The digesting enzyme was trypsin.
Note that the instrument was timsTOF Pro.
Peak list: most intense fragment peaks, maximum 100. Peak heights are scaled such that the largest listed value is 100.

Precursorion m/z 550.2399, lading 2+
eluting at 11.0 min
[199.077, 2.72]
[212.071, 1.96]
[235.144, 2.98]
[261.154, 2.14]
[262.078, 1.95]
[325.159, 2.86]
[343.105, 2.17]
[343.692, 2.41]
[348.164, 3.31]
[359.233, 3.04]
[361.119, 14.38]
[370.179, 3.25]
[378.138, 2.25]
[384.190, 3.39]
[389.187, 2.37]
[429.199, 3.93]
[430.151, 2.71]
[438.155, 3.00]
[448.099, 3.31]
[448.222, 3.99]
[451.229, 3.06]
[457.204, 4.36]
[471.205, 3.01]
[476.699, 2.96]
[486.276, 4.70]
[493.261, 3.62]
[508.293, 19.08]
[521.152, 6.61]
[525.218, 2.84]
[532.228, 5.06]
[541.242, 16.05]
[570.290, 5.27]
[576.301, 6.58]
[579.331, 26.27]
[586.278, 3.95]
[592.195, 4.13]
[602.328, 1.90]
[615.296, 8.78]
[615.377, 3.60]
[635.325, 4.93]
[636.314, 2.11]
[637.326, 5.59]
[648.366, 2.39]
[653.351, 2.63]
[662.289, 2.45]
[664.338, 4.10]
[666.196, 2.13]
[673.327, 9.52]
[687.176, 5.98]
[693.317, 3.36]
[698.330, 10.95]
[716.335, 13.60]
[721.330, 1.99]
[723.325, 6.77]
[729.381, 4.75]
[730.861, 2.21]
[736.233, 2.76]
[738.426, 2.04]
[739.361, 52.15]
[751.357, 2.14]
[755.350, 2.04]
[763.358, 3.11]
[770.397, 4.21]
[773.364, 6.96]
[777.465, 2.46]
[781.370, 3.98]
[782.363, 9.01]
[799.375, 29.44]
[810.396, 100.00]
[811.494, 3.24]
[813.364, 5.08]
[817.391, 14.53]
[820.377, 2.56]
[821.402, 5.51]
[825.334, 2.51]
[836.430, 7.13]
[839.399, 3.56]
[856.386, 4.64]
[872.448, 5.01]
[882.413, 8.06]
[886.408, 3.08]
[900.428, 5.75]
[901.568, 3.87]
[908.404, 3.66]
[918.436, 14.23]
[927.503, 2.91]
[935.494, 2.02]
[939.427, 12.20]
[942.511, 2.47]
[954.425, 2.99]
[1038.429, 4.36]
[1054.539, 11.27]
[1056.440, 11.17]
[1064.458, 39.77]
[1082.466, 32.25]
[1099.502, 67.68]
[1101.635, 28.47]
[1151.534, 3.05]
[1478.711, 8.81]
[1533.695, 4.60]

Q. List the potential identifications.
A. C[Carbamidomethyl]EAC[Carbamidomethyl]AGLYR
Estimated probability: 0.99
Other contenders: nothing close

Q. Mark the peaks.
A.
810.396  y7
739.361  y6
579.331  y5
508.293  y4
541.242  precursor-H2O++
361.119  b3
939.427  y8
521.152  b4
592.195  b5
370.179  y6++
343.105  b3-H2O